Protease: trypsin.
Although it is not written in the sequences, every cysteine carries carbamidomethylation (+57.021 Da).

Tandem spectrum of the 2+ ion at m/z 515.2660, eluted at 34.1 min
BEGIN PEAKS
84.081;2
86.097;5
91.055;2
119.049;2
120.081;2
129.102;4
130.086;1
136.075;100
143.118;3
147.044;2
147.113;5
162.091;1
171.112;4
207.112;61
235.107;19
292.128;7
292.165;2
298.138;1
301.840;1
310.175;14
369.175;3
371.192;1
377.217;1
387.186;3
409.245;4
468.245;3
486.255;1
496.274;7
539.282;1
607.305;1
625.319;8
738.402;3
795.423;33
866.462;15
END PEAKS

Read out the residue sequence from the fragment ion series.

A precursor at m/z 515.2660 with charge 2+ means a neutral mass of 1028.517 Da.

y ions read from the C-terminal end; the starting point is water plus a proton (19.018):
y1 147.113: +128.095 = K
y2 310.175: +163.062 = Y
y3 409.245: +99.070 = V
y4 496.274: +87.029 = S
y5 625.319: +129.045 = E
y6 738.402: +113.083 = L/I
y7 795.423: +57.021 = G
y8 866.462: +71.039 = A
From: last y ion; to: whole peptide (MH+); difference: 163.06 = Y

Beginning at a proton (1.007), read the b ions from the N-terminus:
b2 235.107: +234.100 = possibly A + Y, or F + S, or H + P (order not shown)
b3 292.128: +57.021 = G

The matched sequence, YAGLESVYK, has a theoretical mass of 1028.518 Da. Note that the steps do not separate L from I.

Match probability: 99%
Fragment ions:
84.08 immonium K-NH3
86.10 immonium L/I
129.10 y1-H2O
130.09 y1-NH3
136.08 immonium Y
143.12 internal GL-CO
147.11 y1
171.11 internal GL
207.11 a2
235.11 b2
292.13 b3
292.17 y2-H2O
310.18 y2
371.19 internal AGLE
387.19 internal GLES
409.25 y3
496.27 y4
607.31 y5-H2O
625.32 y5
738.40 y6
795.42 y7
866.46 y8